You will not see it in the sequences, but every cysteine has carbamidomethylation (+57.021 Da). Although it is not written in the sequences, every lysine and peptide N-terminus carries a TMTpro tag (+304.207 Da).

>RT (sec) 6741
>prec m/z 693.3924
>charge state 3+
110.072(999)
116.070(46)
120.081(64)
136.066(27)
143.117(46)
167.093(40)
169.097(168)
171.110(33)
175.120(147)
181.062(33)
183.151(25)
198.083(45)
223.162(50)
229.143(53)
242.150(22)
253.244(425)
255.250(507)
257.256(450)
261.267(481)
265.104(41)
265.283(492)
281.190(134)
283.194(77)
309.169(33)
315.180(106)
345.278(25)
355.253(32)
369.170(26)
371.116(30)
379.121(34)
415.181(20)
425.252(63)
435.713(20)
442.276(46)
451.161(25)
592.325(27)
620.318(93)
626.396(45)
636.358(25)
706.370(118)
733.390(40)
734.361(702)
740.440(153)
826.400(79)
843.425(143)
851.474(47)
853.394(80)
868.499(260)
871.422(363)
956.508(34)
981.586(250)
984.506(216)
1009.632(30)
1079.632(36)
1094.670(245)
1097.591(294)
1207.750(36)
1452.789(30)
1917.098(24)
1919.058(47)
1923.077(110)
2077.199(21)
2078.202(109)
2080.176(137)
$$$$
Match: DEANHLLLQNALPAVR [secure, 99%]
Modifications: only the fixed ones
Share of listed intensity explained: 52%
Protein match: T-complex protein 1 subunit epsilon (Cct5, G3H7K5)
Protein's organism: Cricetulus griseus
Precursor neutral mass: 2077.155 Da
Cleavage: one end was not made by the enzyme
Stretches of unproven order: D1-A3, A11-L12, P13-V15
Identified fragments: H immonium (110.072), b4 (734.361), b5 (871.422), b7 (1097.591), y8 (868.499), y9 (981.586), y10 (1094.670), b6 (984.506), internal PA (169.097), y7 (740.440), y1 (175.120), a5 (843.425), a4 (706.370), b3 (620.318), y4-NH3 (425.252), y8-NH3 (851.474), y4 (442.276), y6 (626.396), y11 (1207.750), a6 (956.508), b10 (1452.789), a3 (592.325), internal LQ (242.150)

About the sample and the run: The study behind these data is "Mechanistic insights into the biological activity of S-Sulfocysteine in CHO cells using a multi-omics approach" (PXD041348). The sample comes from Cricetulus griseus. Cell pellets lysed in RIPA, reduced/alkylated, on-bead trypsin digestion (KingFisher), TMTpro 16plex labeling, mixed, high-pH reversed-phase fractionation; nanoLC on Aurora C18 column with timsTOF Pro in DDA-PASEF positive mode. Sample details: run type: fraction series; strain: CHO-K1 GS; material: cells; extract: tryptic peptides, high pH reversed-phase fraction; fraction: fraction 3. Enzymatic digestion was performed using trypsin. The experiment used timsTOF Pro as its mass spectrometer.